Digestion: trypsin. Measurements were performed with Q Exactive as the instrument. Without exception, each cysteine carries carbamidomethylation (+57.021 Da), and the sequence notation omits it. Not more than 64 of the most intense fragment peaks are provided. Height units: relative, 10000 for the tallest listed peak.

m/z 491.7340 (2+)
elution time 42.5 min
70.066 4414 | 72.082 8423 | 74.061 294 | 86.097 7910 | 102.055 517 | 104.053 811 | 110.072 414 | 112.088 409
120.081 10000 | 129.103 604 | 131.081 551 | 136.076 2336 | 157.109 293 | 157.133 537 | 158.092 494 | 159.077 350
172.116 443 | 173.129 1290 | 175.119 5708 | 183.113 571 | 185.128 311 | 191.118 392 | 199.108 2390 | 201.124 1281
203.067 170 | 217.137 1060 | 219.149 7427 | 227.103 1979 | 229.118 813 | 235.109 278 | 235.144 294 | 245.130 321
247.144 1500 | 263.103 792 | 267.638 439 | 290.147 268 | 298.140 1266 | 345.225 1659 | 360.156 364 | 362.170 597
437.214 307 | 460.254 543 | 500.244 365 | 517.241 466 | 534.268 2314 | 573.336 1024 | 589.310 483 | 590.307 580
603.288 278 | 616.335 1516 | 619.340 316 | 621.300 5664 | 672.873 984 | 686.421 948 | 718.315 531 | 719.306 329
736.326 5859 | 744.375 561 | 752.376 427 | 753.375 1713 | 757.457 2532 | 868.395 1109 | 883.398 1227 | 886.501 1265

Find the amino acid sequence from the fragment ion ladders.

The precursor m/z of 491.7340 at charge 2+ translates to a neutral mass of 981.453 Da.

y series, C-terminal end first, starting from the mass of water plus a proton (19.018):
y1 175.119: +156.101 = R
y2 290.147: +115.028 = D
y3 437.214: +147.067 = F
y4 534.268: +97.054 = P
y5 621.300: +87.032 = S
y6 736.326: +115.026 = D
y7 883.398: +147.072 = F
The gap from the last y ion to the whole peptide (MH+) is 99.06, which corresponds to V

b fragments, read from the N-terminus, starting with one proton (1.007):
b2 247.144: +246.137 = a mass that would fit F + V
b3 362.170: +115.026 = D

This spectrum was matched to VFDSPFDR, which has a computed mass of 981.456 Da.

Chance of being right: 99%
What each peak is: y1 = 175.119; y2 = 290.147; y3 = 437.214; y4 = 534.268; y4 2+ = 267.638; y5 = 621.300; y6 = 736.326; y7 = 883.398; b2 = 247.144; b3 = 362.170; y1-H2O = 157.109; y1-NH3 = 158.092; y4-NH3 = 517.241; y5-H2O = 603.288; y6-H2O = 718.315; y6-NH3 = 719.306; y6-NH3 2+ = 360.156; a2 = 219.149; internal-DS = 203.067; internal-FD-CO = 235.109; internal-PF = 245.130; internal-FD = 263.103; P immonium = 70.066; V immonium = 72.082; R-NH3 immonium = 112.088; F immonium = 120.081